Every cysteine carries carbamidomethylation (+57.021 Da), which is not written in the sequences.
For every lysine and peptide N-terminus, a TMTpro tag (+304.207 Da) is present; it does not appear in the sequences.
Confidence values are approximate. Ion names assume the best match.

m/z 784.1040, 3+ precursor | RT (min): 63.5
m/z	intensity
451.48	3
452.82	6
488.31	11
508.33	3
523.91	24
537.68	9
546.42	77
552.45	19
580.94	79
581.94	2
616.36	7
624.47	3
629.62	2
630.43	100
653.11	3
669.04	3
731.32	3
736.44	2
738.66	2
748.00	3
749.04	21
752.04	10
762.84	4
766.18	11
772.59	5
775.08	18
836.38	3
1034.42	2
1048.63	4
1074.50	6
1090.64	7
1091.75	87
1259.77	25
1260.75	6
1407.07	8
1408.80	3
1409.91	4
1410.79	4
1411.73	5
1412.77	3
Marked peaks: b11++ = 630.43; y9 = 1091.75; b10++ = 580.94; y9++ = 546.42; b11 = 1259.77; b8++ = 523.91; b9++ = 552.45; b7++ = 488.31; b11 isotope = 1260.75; y9-NH3 = 1074.50; y1 = 451.48; y12++ = 653.11; y2 = 508.33; y11++ = 624.47; y4 = 736.44
Matches:
#1 TSIVQAAAGGVPGGGSNNGK (confidence 90%)
PTMs: only the fixed ones; Mass error: +0.2 ppm; Explained intensity: 75%; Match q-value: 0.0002; Protein: PDZ and LIM domain protein 7 (PDLIM7, Q9NR12); Observed mass: 2349.290 Da; Residues whose order the peaks leave open: T1-A7, P12-S16

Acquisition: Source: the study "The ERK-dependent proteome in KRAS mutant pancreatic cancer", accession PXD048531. The sample was obtained from Homo sapiens. Recorded for this sample: material: cultured cells; health: pancreatic ductal adenocarcinoma (KRAS mutant); extract: total peptides (global proteome); multiplexed conditions: SCH772984 1 uM vs vehicle (DMSO), 1 h and 24 h; fraction: 16. Protein digestion was performed with trypsin. The instrument was Orbitrap Fusion Lumos, and the fragmentation method was CID. Fragment masses are of low resolution, good to about 0.5 m/z.